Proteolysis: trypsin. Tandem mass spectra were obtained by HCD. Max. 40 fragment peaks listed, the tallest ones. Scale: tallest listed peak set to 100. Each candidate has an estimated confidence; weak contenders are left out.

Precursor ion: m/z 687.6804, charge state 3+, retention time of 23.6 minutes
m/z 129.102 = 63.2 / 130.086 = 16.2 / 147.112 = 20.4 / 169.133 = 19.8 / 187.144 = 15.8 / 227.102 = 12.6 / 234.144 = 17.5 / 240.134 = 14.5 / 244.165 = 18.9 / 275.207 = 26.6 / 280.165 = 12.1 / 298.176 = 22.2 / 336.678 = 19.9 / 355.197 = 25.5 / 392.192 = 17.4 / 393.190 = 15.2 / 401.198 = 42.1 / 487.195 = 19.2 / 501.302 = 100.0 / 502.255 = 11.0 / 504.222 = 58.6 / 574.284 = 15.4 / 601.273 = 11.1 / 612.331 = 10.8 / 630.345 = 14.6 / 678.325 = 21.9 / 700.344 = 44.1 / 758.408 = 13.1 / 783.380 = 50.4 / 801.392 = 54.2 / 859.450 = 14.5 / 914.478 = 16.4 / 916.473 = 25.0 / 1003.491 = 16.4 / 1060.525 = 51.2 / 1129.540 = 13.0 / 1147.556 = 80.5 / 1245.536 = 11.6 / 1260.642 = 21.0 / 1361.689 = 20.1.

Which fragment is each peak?
  147.112 y1 +K
  275.207 y2 +K
  501.302 y4 +PE
  630.345 y5 +E
  758.408 y6 +Q
  859.450 y7 +T
  916.473 y8 +G
  502.255 y9^2 +S
  1060.525 y10 +G
  1147.556 y11 +S
  574.284 y11^2
  1260.642 y12 +L
  1361.689 y13 +T
  504.222 b4
  601.273 b5 +P
  700.344 b6 +V
  801.392 b7 +T
  401.198 b7^2
  914.478 b8 +L
  129.102 y1-H2O
  130.086 y1-NH3
  612.331 y5-H2O
  1129.540 y11-H2O
  487.195 b4-NH3
  783.380 b7-H2O
  392.192 b7-H2O^2
  227.102 int EP
  280.165 int PVT-H2O
  298.176 int PVT
  355.197 int PEK

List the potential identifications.
KSC(cam)QPVTLSGSGTQEPEKK (99%)

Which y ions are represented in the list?
y1, y2, y4, y5, y6, y7, y8, y9, y10, y11, y12 and y13.

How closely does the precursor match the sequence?
The m/z calculates to 687.6809, so the error is -0.7 ppm.

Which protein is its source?
FYVE, RhoGEF and PH domain-containing protein 2 (FGD2, Q7Z6J4), residues 87 to 105.